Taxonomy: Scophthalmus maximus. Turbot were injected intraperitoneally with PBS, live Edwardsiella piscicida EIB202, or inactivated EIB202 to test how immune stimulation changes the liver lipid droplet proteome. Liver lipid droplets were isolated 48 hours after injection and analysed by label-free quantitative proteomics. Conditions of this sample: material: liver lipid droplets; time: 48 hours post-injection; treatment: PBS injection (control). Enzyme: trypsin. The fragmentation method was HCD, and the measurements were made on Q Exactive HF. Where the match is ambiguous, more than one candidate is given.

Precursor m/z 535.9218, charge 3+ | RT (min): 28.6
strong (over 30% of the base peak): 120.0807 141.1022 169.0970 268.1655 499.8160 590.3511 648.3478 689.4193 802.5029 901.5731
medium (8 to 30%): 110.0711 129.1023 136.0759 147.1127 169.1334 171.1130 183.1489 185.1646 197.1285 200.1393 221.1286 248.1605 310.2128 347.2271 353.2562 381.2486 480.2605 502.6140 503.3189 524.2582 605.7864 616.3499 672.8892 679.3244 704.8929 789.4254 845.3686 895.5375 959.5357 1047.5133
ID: FTFYASDDKLENR
Conf.: tentative
Peak labels: 120.08 -> immonium F | 136.08 -> immonium Y | 221.13 -> a2 | 524.26 -> y9++ | 605.79 -> y10++ | 679.32 -> y11++ | 1047.51 -> y9